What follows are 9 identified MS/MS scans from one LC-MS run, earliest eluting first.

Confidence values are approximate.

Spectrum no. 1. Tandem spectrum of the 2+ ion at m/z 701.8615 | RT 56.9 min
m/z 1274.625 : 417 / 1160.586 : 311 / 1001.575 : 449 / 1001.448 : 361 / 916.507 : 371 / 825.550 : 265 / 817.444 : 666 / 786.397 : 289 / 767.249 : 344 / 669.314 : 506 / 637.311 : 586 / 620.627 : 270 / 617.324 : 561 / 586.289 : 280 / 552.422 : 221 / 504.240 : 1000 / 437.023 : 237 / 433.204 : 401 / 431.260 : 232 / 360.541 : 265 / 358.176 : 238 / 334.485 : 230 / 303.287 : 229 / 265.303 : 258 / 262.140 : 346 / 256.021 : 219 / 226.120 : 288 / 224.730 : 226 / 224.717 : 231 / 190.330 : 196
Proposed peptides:
1. KNDEVTVIAGNDK, 0.99
Peak annotations: b2-NH3 (226.120); y2 (262.140); b3 (358.176); y4 (433.204); y5 (504.240); b5 (586.289); y6 (617.324); b6-H2O (669.314); b7 (786.397); y8 (817.444); y9 (916.507); y11 (1160.586); y12 (1274.625)

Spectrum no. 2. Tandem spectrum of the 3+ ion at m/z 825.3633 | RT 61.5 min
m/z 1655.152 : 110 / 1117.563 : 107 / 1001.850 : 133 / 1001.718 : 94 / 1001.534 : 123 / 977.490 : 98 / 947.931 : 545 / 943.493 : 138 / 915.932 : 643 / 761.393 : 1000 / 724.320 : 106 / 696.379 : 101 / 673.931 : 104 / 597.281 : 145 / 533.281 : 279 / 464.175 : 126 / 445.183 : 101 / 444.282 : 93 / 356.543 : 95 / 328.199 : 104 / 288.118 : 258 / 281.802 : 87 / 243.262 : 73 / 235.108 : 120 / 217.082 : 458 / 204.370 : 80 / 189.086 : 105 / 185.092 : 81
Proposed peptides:
1. SEAYEPPM(ox)EGSYSSGSGSPARPSK, 0.90
Peak annotations: a2 (189.086); b2 (217.082); b3 (288.118); y6(2+) (328.199); y19-CH4SO(2+) (915.932); y10 (943.493); y19(2+) (947.931); y12 (1117.563)

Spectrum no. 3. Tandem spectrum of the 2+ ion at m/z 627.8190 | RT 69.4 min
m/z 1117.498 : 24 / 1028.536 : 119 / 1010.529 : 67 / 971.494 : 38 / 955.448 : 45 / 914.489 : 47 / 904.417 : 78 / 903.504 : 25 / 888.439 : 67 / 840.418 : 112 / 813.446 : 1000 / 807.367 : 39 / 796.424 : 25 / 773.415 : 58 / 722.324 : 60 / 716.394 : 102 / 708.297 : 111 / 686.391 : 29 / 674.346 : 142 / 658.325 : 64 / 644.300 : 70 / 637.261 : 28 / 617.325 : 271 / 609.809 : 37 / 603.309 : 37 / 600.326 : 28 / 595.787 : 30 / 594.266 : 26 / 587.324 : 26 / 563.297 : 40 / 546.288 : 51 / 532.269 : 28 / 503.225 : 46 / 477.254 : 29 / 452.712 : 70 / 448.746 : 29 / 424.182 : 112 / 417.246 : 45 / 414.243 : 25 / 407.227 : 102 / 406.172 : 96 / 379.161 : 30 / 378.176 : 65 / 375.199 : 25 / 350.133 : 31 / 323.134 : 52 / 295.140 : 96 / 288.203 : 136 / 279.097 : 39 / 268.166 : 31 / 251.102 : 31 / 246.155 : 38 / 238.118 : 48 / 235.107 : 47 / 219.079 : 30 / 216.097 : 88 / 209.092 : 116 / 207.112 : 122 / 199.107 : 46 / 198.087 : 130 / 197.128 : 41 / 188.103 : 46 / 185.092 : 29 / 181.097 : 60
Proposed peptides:
1. EPGGTPVAEEIR, 0.99
Peak annotations: internal PV (197.128); internal GGT-H2O (198.087); a2 (199.107); b2-H2O (209.092); internal GGT (216.097); internal PVA (268.166); y2 (288.203); b4-H2O (323.134); y7(2+) (407.227); y3 (417.246); b5-H2O (424.182); y8-H2O(2+) (448.746); y9-H2O(2+) (477.254); y4 (546.288); y11(2+) (563.297); y5 (617.325); y6 (716.394); y7-NH3 (796.424); y7 (813.446); y8 (914.489); y10-H2O (1010.529); y10 (1028.536)
Likely co-fragmented peptide: AYDPVAM(ox)DEAR, charge 2, m/z 627.28; its peaks: b2 (235.107); y2 (246.155); b3 (350.133); y3 (375.199); y5 (637.261); y6 (708.297); y7 (807.367); y8 (904.417)

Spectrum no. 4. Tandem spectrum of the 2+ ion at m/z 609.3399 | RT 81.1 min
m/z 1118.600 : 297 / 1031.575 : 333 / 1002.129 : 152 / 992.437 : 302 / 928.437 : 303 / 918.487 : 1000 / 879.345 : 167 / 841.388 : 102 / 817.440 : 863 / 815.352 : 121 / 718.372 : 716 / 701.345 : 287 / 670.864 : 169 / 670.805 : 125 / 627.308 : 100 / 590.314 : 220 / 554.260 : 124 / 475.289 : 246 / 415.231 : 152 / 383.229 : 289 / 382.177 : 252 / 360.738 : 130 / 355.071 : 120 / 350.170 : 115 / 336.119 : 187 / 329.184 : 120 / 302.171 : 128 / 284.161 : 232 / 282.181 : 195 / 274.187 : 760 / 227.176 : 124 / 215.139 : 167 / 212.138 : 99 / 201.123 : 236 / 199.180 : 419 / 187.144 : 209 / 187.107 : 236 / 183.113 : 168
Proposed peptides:
1. VSLTVQDNTIK, 0.99
Peak annotations: internal SL-H2O (183.113); b2 (187.107); internal LT-CO (187.144); internal SL (201.123); internal LT (215.139); b3-H2O (282.181); internal SLT-H2O (284.161); internal SLT (302.171); internal TVQ (329.184); b4-H2O (383.229); y4 (475.289); y5 (590.314); y6-NH3 (701.345); y6 (718.372); y7 (817.440); y8 (918.487); y9 (1031.575); y10 (1118.600)

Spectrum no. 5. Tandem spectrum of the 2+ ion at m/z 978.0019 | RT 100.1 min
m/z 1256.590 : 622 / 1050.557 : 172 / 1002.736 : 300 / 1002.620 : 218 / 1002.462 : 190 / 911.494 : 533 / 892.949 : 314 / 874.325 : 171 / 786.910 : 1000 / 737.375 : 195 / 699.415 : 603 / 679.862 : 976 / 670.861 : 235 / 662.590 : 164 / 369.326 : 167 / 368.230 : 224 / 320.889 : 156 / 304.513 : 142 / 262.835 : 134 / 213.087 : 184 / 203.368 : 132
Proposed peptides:
1. AVPDVDQYRPDQVSPIR, 0.90
Peak annotations: internal PD (213.087); y3-NH3 (368.230); y11-H2O(2+) (670.861); y11(2+) (679.862); y6 (699.415); y12(2+) (737.375); y13(2+) (786.910); y15(2+) (892.949); y8 (911.494); b11 (1256.590)

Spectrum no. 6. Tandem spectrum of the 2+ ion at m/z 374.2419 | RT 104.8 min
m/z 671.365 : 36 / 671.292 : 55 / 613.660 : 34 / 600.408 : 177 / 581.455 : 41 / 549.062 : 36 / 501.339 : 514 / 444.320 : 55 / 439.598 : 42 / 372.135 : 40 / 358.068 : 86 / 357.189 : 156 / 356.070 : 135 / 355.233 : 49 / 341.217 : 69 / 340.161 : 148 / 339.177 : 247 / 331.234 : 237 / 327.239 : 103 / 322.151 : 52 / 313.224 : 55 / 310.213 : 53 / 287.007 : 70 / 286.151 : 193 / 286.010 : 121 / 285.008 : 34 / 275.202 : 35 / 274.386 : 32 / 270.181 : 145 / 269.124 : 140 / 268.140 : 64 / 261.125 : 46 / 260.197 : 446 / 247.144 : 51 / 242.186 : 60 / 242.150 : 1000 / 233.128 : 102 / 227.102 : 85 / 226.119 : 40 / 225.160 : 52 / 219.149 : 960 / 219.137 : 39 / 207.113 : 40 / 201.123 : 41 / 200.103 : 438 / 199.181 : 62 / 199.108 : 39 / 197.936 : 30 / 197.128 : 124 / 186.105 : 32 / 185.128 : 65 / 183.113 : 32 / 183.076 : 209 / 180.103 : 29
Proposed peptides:
1. FVGLALK, 0.99
Peak annotations: a2 (219.149); internal GLA (242.150); y2-H2O (242.186); b2 (247.144); y2 (260.197); internal VGL (270.181); y3-H2O (313.224); y3 (331.234); internal VGLA (341.217); internal GLAL (355.233); y4 (444.320); y5 (501.339); y6 (600.408)

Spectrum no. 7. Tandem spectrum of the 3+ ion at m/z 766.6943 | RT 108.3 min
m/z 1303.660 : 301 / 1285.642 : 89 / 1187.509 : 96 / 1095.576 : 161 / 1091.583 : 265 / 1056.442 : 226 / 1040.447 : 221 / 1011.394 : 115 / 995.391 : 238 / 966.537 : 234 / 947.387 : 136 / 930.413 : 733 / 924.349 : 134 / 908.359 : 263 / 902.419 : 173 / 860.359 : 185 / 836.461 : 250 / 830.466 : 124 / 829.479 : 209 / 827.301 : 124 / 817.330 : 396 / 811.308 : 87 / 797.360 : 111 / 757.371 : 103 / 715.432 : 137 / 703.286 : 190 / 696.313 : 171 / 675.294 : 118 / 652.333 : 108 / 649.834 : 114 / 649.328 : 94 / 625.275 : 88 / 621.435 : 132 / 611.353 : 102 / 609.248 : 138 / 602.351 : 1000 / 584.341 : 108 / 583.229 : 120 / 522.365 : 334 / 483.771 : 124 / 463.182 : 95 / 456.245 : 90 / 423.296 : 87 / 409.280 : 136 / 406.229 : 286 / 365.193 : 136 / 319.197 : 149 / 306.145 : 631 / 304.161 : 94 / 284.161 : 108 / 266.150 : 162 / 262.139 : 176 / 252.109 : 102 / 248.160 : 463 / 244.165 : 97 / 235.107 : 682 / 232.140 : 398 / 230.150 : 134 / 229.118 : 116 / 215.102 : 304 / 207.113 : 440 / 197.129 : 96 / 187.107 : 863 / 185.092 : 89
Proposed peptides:
1. DVIDFSM(ox)GNPDGPTPQHIVDK, 0.90
Peak annotations: a2 (187.107); b2 (215.102); y2 (262.139); y5 (611.353); y12(2+) (652.333); y7 (836.461); y10 (1091.583); y12-H2O (1285.642); y12 (1303.660)
Likely co-fragmented peptide: M(ox)AVSHAEAGADFVSPSDMMDGR, charge 3, m/z 766.33; its peaks: y2 (232.140); y5 (609.248); y7 (811.308); y8 (908.359); y9 (995.391); b11 (1056.442)

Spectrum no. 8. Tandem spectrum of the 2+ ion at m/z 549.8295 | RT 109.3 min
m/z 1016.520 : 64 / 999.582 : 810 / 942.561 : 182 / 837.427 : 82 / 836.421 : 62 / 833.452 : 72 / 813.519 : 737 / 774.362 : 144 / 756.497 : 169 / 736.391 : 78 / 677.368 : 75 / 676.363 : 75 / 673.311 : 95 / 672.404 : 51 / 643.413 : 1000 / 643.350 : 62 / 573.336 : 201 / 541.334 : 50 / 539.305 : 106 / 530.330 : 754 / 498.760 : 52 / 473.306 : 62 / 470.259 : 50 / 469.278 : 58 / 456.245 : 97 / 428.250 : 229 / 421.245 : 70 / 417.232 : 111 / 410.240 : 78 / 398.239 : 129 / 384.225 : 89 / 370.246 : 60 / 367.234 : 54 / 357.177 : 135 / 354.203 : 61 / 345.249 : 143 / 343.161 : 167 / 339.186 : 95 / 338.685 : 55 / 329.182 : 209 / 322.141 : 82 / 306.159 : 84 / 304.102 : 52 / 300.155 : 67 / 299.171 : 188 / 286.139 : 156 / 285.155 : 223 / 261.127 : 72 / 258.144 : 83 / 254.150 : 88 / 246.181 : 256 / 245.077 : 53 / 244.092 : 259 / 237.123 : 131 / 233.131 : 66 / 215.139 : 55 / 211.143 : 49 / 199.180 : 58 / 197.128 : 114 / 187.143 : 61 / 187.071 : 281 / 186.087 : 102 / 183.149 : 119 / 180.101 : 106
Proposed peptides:
1. VGEGIIGQVVK, 0.99
Peak annotations: internal GQ (186.087); internal GE (187.071); internal GEG (244.092); y2 (246.181); a3 (258.144); internal GQV (285.155); b3 (286.139); internal IGQ (299.171); internal EGI (300.155); b4 (343.161); y3 (345.249); internal GEGI (357.177); internal GQVV (384.225); internal IGQV (398.239); a5 (428.250); b5 (456.245); y4 (473.306); y5 (530.330); y6 (643.413); y7 (756.497); y8 (813.519); y9 (942.561); y10 (999.582)

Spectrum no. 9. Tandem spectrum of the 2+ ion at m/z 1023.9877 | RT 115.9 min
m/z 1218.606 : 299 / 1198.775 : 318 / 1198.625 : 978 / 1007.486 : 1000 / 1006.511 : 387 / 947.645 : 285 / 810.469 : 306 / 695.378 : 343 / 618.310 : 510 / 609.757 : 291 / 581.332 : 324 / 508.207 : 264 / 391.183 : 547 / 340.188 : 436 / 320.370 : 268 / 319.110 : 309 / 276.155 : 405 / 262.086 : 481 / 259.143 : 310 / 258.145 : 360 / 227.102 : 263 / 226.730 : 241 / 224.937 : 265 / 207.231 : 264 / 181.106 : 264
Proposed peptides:
1. M(ox)NGSDTLNPELQLNIDEK, 0.90
Peak annotations: y2-H2O (258.145); b2 (262.086); y2 (276.155); b3 (319.110); internal PEL (340.188); y3 (391.183); internal PELQL (581.332); y5 (618.310); internal PELQLN (695.378); y10 (1198.625)

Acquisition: Organism(s): Chlorobaculum tepidum TLS. Sample conditions: material: whole cell lysate; time: 20 hours post incubation. Protease used: trypsin. The technique used to fragment the peptides was HCD.